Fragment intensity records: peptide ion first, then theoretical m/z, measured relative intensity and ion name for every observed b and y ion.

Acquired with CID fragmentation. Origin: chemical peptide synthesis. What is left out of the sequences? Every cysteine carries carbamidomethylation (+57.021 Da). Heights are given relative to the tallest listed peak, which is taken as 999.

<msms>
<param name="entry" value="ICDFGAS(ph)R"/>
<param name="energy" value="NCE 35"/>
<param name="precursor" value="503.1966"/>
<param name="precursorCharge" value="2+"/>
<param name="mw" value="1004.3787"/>
<mz>175.119 235.592 274.122 309.126 342.117 366.639 389.149 413.154 446.655 470.176 536.217 593.239 617.244 664.276 732.271 831.274 892.302</mz>
<intensity>140 30 699 20 70 40 490 130 270 410 150 60 290 40 999 50 90</intensity>
<ion>"y1" "y4^2" "b2" "y5^2" "y2" "y6^2" "b3" "y3" "y7^2" "y4" "b4" "b5" "y5" "b6" "y6" "b7" "y7"</ion>
</msms>

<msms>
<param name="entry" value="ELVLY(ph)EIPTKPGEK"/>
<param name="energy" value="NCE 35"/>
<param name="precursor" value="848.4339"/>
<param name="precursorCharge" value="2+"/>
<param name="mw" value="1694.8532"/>
<mz>342.202 430.230 455.286 499.779 558.325 621.294 633.823 659.372 677.836 698.316 727.371 756.425 775.381 783.913 827.359 869.509 940.443 998.552 1037.495 1138.543 1241.581 1266.638 1354.665 1453.734 1549.755</mz>
<intensity>20 180 10 20 30 50 20 30 100 60 120 999 30 30 230 110 230 90 10 10 120 30 50 10 30</intensity>
<ion>"b3" "y4" "b4" "y9^2" "y5" "y10^2" "b10^2" "y6" "y11^2" "b5" "y12^2" "y7" "b13^2" "y13^2" "b6" "y8" "b7" "y9" "b8" "b9" "y10" "b10" "y11" "y12" "b13"</ion>
</msms>

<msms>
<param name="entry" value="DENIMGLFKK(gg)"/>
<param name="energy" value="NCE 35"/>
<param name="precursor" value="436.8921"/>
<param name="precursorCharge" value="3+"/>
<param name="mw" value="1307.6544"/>
<mz>195.129 245.077 261.156 268.663 325.205 353.716 359.120 389.251 419.236 472.204 475.778 524.760 532.800 536.319 597.321 603.244 649.403 660.266 706.425 773.350 837.465 950.549 1064.592</mz>
<intensity>20 480 150 80 90 370 270 80 979 280 440 160 999 370 50 160 70 110 999 20 340 30 10</intensity>
<ion>"y2^2" "b2" "y1" "y3^2" "y4^2" "y5^2" "b3" "y2" "y6^2" "b4" "y7^2" "b9^2" "y8^2" "y3" "y9^2" "b5" "y4" "b6" "y5" "b7" "y6" "y7" "y8"</ion>
</msms>

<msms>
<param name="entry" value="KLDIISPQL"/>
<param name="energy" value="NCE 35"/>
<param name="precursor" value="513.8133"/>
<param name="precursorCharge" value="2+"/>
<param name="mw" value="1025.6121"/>
<mz>242.186 260.160 357.213 444.245 448.266 470.297 557.329 583.381 670.413 767.466 785.440 895.525</mz>
<intensity>30 20 390 929 320 100 70 999 430 30 20 270</intensity>
<ion>"b2" "y2" "y3" "y4" "b8^2" "b4" "y5" "b5" "y6" "b7" "y7" "b8"</ion>
</msms>

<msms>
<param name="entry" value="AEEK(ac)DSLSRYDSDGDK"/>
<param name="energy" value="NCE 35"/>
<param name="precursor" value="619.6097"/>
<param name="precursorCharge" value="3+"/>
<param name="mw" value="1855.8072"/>
<mz>201.087 319.161 330.130 478.209 500.235 521.220 529.759 578.267 611.291 636.247 668.804 679.297 764.350 769.834 799.310 815.378 828.871 855.858 893.392</mz>
<intensity>70 60 20 40 50 130 30 50 10 30 20 390 260 50 40 20 999 20 40</intensity>
<ion>"b2" "y3" "b3" "y8^2" "b4" "y5" "b9^2" "y10^2" "b10^2" "y6" "b11^2" "y12^2" "y13^2" "b13^2" "y7" "b7" "y14^2" "b15^2" "y15^2"</ion>
</msms>

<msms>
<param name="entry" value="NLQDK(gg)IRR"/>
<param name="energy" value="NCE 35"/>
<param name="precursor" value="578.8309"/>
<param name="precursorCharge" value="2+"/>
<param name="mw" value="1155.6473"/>
<mz>175.119 228.134 331.220 343.725 356.193 357.182 401.238 413.725 444.304 465.267 471.220 491.775 521.809 686.442 713.358 801.469 826.442 929.528 982.543</mz>
<intensity>120 70 30 999 70 30 70 40 50 90 100 60 969 180 30 50 40 20 240</intensity>
<ion>"y1" "b2" "y2" "y4^2" "b3" "b5^2" "y5^2" "b6^2" "y3" "y6^2" "b4" "b7^2" "y7^2" "y4" "b5" "y5" "b6" "y6" "b7"</ion>
</msms>